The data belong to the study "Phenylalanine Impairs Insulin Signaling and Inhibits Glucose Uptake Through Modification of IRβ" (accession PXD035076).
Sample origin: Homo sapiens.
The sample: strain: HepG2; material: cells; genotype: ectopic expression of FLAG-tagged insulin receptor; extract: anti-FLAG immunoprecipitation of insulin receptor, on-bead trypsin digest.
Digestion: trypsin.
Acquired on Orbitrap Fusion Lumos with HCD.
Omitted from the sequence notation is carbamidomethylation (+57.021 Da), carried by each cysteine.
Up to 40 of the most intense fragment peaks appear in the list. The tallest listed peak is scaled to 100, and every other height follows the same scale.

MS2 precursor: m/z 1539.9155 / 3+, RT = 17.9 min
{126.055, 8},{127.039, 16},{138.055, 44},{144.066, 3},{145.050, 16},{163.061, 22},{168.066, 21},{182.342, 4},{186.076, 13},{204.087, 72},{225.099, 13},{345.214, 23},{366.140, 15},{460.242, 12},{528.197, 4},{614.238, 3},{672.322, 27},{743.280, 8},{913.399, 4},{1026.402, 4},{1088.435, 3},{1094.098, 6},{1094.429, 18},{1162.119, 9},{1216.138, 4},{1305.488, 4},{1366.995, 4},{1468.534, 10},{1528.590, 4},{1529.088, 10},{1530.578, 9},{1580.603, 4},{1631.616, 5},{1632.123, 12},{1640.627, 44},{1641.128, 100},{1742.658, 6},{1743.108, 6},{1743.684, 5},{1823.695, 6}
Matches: {"SHGCTAEGLCCHSECLGN(+1540.53)CSQPDDPTK": 0.90}
Modified residues: an N-glycan of composition HexNAc2Hex7 on N18 | Share of listed intensity explained: 48% | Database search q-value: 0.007 | Source protein: Insulin receptor (INSR, P06213) | Residues: 225-251 | Order taken from the database: S1-H2, G3-A6, G8-Q21, P22-D23, P25-K27
Matched peaks:
{126.055, 8} <unknown>,{127.039, 16} <unknown>,{138.055, 44} <ox HexNAc fragment>,{144.066, 3} <ox HexNAc fragment>,{145.050, 16} <unknown>,{163.061, 22} <unknown>,{168.066, 21} <ox HexNAc-2H2O>,{182.342, 4} <unknown>,{186.076, 13} <ox HexNAc-H2O>,{204.087, 72} <ox HexNAc>,{225.099, 13} <b2>,{345.214, 23} <y3>,{366.140, 15} <ox HexHexNAc>,{460.242, 12} <y4>,{528.197, 4} <ox Hex2HexNAc>,{614.238, 3} <b6>,{672.322, 27} <y6>,{743.280, 8} <b7>,{913.399, 4} <unknown>,{1026.402, 4} <Y0+++>,{1088.435, 3} <unknown>,{1094.098, 6} <Y1+++>,{1094.429, 18} <Y1+++ isotope>,{1162.119, 9} <unknown>,{1216.138, 4} <unknown>,{1305.488, 4} <unknown>,{1366.995, 4} <b24++>,{1468.534, 10} <unknown>,{1528.590, 4} <unknown>,{1529.088, 10} <unknown>,{1530.578, 9} <unknown>,{1580.603, 4} <unknown>,{1631.616, 5} <unknown>,{1632.123, 12} <unknown>,{1640.627, 44} <unknown>,{1641.128, 100} <unknown>,{1742.658, 6} <unknown>,{1743.108, 6} <unknown>,{1743.684, 5} <unknown>,{1823.695, 6} <unknown>